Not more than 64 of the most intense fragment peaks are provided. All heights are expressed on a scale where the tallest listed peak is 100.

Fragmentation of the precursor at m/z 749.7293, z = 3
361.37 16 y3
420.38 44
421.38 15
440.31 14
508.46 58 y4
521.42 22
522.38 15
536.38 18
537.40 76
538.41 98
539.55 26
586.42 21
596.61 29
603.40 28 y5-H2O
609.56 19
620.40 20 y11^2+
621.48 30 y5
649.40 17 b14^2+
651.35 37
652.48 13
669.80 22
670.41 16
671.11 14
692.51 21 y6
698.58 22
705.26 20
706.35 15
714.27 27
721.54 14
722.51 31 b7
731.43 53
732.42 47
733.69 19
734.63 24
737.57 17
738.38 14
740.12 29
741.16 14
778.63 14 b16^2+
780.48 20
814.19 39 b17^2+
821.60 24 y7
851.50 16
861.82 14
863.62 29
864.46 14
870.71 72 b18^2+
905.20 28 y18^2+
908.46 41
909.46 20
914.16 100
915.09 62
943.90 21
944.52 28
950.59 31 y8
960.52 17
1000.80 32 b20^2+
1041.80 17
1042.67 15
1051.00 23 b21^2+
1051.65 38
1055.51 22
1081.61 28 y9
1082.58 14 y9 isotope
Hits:
- NKPVAVIGGGDSAMEEALFLTK, almost certain
Modifications: none
Bond coverage: 12 of 21
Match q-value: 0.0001
Protein: FAD/NAD(P)-binding domain-containing protein (CHLRE_02g098850v5, A8I208)
Position in protein: 250-271
Species: Chlamydomonas reinhardtii
Precursor neutral mass: 2246.166 Da
Order taken from the database: N1-V4, A5-I7, G8-D11, S12-A13

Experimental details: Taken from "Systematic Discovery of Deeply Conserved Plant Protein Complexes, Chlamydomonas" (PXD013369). Source organism: Chlamydomonas reinhardtii. Co-fractionation mass spectrometry (CF-MS) of Chlamydomonas reinhardtii native protein extracts, used to find conserved plant protein complexes. Whole-organism extract of strain UTEX 90 was separated by size exclusion and by ion exchange chromatography. An attempted nuclear extract of the cell-wall-less strain UTEX 2337 was separated by size exclusion. Each fraction was analysed by LC-MS/MS. Sample details: run type: fraction series; material: whole cells; fraction: 50. The peptides come from proteins digested with trypsin. Note that fragmentation was by CID. Fragment masses are of low resolution, good to about 0.5 m/z.